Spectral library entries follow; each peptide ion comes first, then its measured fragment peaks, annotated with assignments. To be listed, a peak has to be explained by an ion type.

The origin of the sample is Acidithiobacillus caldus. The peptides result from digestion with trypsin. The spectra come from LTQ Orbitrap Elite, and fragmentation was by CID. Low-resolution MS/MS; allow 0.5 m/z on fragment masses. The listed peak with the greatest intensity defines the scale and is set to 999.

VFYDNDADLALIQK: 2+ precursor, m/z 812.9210
275.18 125 "y2" | 388.24 321 "y3" | 501.35 630 "y4" | 572.40 421 "y5" | 639.35 112 "b5"
685.50 281 "y6" | 690.03 999 "y12++" | 737.38 116 "b6-NH3" | 754.33 145 "b6" | 763.71 256 "y13++"
800.57 348 "y7" | 803.92 704 "p-H2O++" | 871.56 361 "y8" | 872.60 112 "y8 iso1" | 940.39 121 "b8"
986.57 220 "y9" | 1036.46 113 "b9-NH3" | 1053.52 194 "b9" | 1100.66 300 "y10" | 1101.60 122 "y10 iso1"
1107.51 107 "b10-NH3" | 1124.51 202 "b10" | 1125.47 120 "b10 iso1" | 1215.68 387 "y11" | 1216.70 155 "y11 iso1"
1237.62 193 "b11" | 1238.71 126 "b11 iso1" | 1350.71 149 "b12" | 1351.67 145 "b12 iso1" | 1378.75 435 "y12"
1379.70 217 "y12 iso1"
Estimated confidence: 99%

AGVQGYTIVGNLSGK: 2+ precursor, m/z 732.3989
518.46 177 "y5" | 557.27 235 "y6-H2O" | 575.35 817 "y6" | 576.33 191 "b6" | 668.49 220 "y13++"
674.43 633 "y7" | 723.28 999 "p-H2O++" | 772.47 225 "b8-H2O" | 787.47 274 "y8" | 790.51 135 "b8"
888.52 730 "y9" | 889.53 312 "b9" | 1051.70 228 "y10" | 1108.64 610 "y11"
Estimated confidence: 99%